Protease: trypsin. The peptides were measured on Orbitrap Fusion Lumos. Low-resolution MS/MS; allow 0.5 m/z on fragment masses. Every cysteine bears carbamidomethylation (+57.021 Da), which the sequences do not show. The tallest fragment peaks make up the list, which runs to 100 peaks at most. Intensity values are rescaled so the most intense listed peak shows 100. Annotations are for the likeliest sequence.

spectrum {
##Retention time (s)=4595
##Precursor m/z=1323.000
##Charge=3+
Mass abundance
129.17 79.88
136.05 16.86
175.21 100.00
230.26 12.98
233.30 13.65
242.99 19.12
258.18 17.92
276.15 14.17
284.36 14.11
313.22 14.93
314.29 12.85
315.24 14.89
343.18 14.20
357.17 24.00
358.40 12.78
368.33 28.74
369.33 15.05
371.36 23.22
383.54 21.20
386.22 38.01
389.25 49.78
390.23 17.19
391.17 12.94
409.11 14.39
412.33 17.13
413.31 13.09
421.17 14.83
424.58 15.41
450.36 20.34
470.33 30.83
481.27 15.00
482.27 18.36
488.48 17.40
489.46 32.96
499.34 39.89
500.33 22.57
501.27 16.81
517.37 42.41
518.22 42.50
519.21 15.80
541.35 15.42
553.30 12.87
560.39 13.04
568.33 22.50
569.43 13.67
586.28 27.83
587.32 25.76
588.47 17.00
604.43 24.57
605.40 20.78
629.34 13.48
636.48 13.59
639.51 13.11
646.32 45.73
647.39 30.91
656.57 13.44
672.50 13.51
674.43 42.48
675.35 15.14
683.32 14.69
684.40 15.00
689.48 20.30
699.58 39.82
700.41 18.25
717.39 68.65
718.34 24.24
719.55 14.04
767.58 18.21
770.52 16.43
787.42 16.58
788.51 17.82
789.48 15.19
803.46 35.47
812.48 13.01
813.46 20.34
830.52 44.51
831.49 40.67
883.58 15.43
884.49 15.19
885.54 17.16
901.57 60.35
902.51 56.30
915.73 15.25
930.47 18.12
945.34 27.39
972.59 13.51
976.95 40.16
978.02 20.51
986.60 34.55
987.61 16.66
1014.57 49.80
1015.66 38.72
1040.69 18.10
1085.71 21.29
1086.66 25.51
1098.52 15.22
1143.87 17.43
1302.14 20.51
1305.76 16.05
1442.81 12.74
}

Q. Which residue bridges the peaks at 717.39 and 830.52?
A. That is a gap of 113.13, so it matches leucine or isoleucine (L/I) (residue mass 113.08).

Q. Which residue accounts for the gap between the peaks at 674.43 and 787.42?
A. Subtraction gives 112.99, which matches the residue mass of leucine or isoleucine (L/I) (113.08).

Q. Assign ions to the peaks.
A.
136.05 → immonium Y
175.21 → y1+
230.26 → b2+
386.22 → b4-H2O+
450.36 → y3+
499.34 → b5-H2O+
517.37 → b5+
604.43 → b6+
674.43 → y5+
675.35 → y5+ isotope
717.39 → b7+
718.34 → b7+ isotope
770.52 → y12++ or y6-NH3+
787.42 → y6+
812.48 → b8-H2O+
830.52 → b8+
883.58 → b9-H2O+
901.57 → b9+
986.60 → y8+
987.61 → y8+ isotope
1014.57 → b10+
1015.66 → b10+ isotope
1040.69 → y17++
1085.71 → b11+

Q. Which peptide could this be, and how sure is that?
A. KTSSLSILAIAGVEPYQEKPGEEYM(ox)NEAQLSHFKR
Estimated probability: 99%
Could also be: none in contention

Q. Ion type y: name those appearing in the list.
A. y1, y3, y5, y6, y8 and y17.

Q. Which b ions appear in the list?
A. b2, b5, b6, b7, b8, b9, b10 and b11.